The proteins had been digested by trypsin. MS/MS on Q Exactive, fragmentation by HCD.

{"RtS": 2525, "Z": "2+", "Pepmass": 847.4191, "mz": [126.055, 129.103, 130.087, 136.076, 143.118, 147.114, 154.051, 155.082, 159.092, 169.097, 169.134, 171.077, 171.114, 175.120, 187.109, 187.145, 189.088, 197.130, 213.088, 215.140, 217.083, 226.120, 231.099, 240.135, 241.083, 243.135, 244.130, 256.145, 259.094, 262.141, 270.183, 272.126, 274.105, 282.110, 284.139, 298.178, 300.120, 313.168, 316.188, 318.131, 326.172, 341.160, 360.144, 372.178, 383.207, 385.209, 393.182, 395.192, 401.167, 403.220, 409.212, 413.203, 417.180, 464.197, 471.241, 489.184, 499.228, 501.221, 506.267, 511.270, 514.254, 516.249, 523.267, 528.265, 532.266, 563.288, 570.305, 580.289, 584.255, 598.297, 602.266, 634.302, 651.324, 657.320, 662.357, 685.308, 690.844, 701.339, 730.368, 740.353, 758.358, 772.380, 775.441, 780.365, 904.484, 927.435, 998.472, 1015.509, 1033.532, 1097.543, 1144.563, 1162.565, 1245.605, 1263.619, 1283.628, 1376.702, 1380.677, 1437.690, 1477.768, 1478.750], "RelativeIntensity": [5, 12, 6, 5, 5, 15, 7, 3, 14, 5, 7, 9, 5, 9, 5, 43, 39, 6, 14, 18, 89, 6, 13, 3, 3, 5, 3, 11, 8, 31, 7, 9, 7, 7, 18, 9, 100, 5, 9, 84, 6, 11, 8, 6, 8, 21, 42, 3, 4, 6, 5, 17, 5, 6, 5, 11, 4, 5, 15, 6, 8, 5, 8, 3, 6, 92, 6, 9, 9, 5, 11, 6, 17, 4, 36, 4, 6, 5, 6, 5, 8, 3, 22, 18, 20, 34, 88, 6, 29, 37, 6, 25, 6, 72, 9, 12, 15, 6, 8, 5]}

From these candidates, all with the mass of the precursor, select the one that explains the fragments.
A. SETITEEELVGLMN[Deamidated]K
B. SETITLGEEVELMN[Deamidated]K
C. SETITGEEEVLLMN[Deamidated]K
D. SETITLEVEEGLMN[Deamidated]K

Result: A, SETITEEELVGLMN[Deamidated]K. Matched b and y ions per candidate: 15 for A, 11 for B, 11 for C and 12 for D.

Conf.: 99%
Peak identities:
129.103	y1-H2O
130.087	y1-NH3
143.118	int. GL-CO
147.114	y1
171.114	int. GL
187.145	int. TI-CO
189.088	a2
197.130	int. TI-H2O
213.088	int. ET-H2O
215.140	int. TI
217.083	b2
231.099	int. ET
241.083	int. EE-H2O
243.135	int. EL
244.130	y2-H2O
259.094	int. EE
262.141	y2
270.183	int. LVG
298.178	int. TIT-H2O
300.120	b3-H2O
316.188	int. TIT
318.131	b3
360.144	int. TEE
372.178	int. EEL
393.182	y3
413.203	b4-H2O
417.180	int. GLMN[Deamidated]
489.184	int. TEEE
501.221	int. EEEL
506.267	y4
514.254	b5-H2O
532.266	b5
563.288	y5
662.357	y6
730.368	y13-H2O^2
775.441	y7
904.484	y8
1015.509	y9-H2O
1033.532	y9
1144.563	y10-H2O
1162.565	y10
1245.605	y11-H2O
1263.619	y11
1376.702	y12